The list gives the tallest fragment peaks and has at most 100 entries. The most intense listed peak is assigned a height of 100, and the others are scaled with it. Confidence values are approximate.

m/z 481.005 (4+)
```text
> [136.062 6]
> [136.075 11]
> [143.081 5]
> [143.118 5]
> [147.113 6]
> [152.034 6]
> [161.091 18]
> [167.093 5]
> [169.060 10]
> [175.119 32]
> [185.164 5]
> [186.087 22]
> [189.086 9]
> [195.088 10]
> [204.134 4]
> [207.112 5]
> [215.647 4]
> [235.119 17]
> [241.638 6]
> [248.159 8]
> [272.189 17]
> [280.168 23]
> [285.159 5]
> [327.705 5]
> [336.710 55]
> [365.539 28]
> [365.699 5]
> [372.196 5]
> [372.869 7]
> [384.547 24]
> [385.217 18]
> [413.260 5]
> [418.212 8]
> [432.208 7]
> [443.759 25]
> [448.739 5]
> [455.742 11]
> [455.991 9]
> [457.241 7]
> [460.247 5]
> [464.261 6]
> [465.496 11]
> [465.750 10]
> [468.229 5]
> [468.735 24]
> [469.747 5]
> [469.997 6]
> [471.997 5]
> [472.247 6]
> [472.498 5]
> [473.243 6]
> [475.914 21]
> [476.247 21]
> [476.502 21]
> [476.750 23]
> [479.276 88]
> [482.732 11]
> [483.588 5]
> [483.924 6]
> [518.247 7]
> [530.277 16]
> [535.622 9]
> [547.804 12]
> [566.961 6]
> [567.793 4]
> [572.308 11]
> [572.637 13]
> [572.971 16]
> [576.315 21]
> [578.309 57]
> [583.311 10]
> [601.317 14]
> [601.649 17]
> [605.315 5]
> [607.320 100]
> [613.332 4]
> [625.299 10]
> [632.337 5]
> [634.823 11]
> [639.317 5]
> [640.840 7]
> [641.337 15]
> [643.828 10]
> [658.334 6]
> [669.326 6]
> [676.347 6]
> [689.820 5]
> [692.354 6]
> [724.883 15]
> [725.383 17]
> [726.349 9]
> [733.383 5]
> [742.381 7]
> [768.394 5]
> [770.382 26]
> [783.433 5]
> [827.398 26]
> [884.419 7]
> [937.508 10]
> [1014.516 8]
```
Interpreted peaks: 175.119: y1 +R; 215.647: y3++ +VR; 272.189: y4++ +L; 336.710: y5++ +E; 443.759: y7++ +VD; 479.276: y8++ +A; 547.804: y9++ +H; 365.539: y9+++; 576.315: y10++ +G; 384.547: y10+++; 640.840: y11++ +E; 724.883: y13++ +PA; 483.588: y13+++; 535.622: y14+++ +R; 578.309: y15+++ +Q; 607.320: y16+++ +S; 455.742: y16++++; 189.086: b2 +TS; 473.243: b4 +QR; 641.337: b6 +PA; 770.382: b7 +E; 827.398: b8 +G; 482.732: b9++ +H; 518.247: b10++ +A; 625.299: b12++ +VD; 689.820: b13++ +E; 413.260: y3-NH3; 327.705: y5-H2O++; 385.217: y6-H2O++; 161.091: a2; 742.381: a7; 476.502: p-H2O++++; 476.750: p-NH3++++; 167.093: int. GH-CO; 195.088: int. GH; 372.196: int. SQR; 455.991: y16++++ isotope; 483.924: y13+++ isotope; 725.383: y13++ isotope
Rank 1: TSQRPAEGHAVDELVRR (prob. 99%)
Elemental formula: C79H133N29O27; Matched intensity: 59%; Backbone bonds with an ion: 13 of 16; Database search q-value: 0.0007; Organism: Caulobacter vibrioides; Neutral mass: 1919.991 Da

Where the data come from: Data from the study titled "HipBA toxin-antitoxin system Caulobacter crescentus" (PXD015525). The analysed material came from Caulobacter vibrioides NA1000. Sample details: strain: NA1000; material: cells; genotype: wild type; time: exponential phase; medium: PYE; extract: SCX fraction, IMAC phosphopeptide enrichment. Peptides were produced with trypsin as the protease. Precursors were fragmented using HCD; instrument: Q Exactive.